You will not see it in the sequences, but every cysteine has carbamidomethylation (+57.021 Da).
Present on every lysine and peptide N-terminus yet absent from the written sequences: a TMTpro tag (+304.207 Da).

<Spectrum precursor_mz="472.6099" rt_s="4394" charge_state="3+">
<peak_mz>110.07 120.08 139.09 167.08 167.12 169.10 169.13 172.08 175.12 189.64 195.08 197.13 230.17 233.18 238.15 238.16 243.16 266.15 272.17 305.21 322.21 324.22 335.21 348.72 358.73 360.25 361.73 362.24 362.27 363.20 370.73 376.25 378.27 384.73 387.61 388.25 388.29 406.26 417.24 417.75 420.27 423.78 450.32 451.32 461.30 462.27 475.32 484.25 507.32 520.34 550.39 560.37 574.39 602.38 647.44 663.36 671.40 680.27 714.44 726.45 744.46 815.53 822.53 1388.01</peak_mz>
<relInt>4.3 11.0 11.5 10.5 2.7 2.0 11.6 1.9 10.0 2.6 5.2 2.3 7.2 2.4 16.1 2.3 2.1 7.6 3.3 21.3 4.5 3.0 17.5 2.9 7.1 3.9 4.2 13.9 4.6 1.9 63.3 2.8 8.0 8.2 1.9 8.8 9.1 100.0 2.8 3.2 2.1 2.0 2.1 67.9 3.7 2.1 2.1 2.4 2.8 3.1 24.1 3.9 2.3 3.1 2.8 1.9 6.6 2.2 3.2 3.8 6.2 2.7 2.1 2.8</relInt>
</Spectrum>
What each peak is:
* 451.32 = y1
* 550.39 = y2
* 647.44 = y3
* 324.22 = y3(2+)
* 406.26 = b1
* 602.38 = b3
* 358.73 = y4-H3PO4(2+)
* 815.53 = y5-H3PO4
* 671.40 = b4-H3PO4
* 378.27 = a1
* 475.32 = a2
* 574.39 = a3
* 169.13 = internal PV-CO
* 197.13 = internal PV
* 305.21 = cleaved tag
Possible identities:
* TPVS(+79.97)PVK (confidence 0.99)
Mods: phosphorylation on S4 | Chemical formula: C49[13C]14H109N10[15N]4O19P | Theoretical neutral mass: 1414.8082 Da | Bonds covered: 5 of 6 | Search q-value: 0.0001 | Neutral mass: 1414.808 Da | Residues whose order the peaks leave open: P2-V3

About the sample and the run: The sample derives from Homo sapiens. Peptides were generated by digestion with trypsin. Recorded with HCD fragmentation (instrument: Orbitrap Fusion Lumos).